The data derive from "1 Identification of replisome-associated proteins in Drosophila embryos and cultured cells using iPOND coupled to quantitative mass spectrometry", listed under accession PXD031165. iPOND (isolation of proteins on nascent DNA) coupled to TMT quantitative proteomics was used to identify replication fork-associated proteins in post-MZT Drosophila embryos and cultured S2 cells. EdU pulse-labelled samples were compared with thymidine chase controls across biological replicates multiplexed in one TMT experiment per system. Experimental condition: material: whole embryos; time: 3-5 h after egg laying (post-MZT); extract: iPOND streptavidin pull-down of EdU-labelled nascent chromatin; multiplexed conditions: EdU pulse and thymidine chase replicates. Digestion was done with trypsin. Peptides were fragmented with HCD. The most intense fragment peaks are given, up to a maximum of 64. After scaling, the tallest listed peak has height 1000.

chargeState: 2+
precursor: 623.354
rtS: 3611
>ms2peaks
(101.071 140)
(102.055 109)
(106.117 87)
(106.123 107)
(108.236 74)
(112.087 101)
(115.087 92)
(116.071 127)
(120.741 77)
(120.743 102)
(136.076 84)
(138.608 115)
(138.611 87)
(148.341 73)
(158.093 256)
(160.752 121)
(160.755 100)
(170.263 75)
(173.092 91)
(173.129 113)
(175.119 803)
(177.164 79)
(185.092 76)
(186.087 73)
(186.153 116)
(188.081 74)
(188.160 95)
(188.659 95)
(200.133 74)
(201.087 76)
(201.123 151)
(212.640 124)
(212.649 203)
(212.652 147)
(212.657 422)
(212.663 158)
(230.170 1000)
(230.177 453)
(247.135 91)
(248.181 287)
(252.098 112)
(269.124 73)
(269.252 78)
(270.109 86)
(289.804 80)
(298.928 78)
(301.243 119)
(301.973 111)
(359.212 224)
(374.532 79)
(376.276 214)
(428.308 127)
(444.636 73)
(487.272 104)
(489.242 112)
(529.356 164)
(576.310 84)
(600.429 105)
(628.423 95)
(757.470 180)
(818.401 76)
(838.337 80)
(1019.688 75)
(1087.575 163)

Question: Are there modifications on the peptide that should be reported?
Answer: Affirmative: a TMT 6/10/11-plex tag on the N-terminus.

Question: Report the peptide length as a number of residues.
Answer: Length: 9 residues.

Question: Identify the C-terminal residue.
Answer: Residue: arginine (R).

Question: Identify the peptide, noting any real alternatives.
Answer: (tmt)-VVTVENAER (0.95)

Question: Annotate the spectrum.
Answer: intact tag = 230.170, y1 = 175.119, y1-NH3 = 158.093, b5 = 757.470, b3 = 529.356, b2 = 428.308, a1 = 301.243, y4 = 489.242, imm E = 102.055, a4 = 600.429, imm R-NH3 = 112.087, b4 = 628.423, y7 = 818.401

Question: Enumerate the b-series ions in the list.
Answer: b2, b3, b4 and b5.

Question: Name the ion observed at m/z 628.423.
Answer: Peak at m/z 628.423, assigned b4: the first 4 residues (VVTV), charge 1+.

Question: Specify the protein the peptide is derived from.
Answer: Isocitrate dehydrogenase (NAD(+)) 3 non-catalytic subunit gamma, isoform A (Idh3g, Q8MT18), residues 194 to 202.